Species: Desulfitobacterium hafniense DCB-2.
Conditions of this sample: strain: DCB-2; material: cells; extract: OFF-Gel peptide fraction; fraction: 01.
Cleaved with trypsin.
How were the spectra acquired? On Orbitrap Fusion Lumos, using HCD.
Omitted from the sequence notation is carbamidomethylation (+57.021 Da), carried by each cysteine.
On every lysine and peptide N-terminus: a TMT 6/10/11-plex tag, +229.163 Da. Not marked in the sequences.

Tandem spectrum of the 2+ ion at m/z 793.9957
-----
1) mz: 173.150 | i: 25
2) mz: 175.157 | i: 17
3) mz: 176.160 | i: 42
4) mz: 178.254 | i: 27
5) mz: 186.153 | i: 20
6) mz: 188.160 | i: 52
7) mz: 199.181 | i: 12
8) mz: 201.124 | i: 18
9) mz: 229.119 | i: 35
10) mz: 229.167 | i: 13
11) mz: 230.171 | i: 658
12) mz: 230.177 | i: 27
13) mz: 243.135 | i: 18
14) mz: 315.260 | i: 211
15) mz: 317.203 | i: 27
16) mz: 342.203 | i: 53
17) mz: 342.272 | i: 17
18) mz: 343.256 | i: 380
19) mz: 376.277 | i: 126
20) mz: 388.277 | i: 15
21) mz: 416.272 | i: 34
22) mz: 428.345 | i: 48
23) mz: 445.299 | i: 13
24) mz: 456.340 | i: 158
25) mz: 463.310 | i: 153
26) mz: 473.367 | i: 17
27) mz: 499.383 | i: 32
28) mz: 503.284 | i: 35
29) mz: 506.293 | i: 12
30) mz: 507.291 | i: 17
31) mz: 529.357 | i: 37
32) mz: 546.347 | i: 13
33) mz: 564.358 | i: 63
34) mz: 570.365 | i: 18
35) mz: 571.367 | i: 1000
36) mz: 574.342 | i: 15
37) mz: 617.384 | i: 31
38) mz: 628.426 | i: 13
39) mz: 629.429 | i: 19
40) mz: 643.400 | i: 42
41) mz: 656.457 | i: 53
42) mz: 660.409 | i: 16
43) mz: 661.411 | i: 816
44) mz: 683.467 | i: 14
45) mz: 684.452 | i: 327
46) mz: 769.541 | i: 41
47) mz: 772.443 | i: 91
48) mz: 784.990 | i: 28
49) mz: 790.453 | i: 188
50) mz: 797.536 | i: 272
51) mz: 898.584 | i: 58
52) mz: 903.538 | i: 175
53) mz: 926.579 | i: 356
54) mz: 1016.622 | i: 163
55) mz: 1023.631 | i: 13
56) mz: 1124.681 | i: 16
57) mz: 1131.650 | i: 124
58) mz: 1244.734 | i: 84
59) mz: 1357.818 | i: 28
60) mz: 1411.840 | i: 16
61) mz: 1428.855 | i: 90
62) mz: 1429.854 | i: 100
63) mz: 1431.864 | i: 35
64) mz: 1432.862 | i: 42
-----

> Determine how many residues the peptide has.
The peptide is 10 residues long.

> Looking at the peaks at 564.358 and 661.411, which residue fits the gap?
Spacing 97.053 -> proline (P), residue mass 97.053.

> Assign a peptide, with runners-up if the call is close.
1) LIDILEPTSK (99%)

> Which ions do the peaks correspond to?
internal ID-CO (201.12) | internal ID (229.12) | intact tag (230.17) | internal LE (243.14) | a1 (315.26) | internal IDI (342.20) | b1 (343.26) | y1 (376.28) | a2 (428.35) | y2-H2O (445.30) | b2 (456.34) | y2 (463.31) | y3-H2O (546.35) | y3 (564.36) | b3 (571.37) | y4-H2O (643.40) | a4 (656.46) | y4 (661.41) | b4 (684.45) | a5 (769.54) | y5-H2O (772.44) | parent-H2O++ (784.99) | y5 (790.45) | b5 (797.54) | a6 (898.58) | y6 (903.54) | b6 (926.58) | y7 (1016.62) | b7 (1023.63) | b8 (1124.68) | y8 (1131.65) | y9 (1244.73)

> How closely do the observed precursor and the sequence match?
Against the calculated m/z of 793.9921, the error is +4.5 ppm.

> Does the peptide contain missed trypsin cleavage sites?
None were missed.

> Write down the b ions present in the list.
b1, b2, b3, b4, b5, b6, b7 and b8.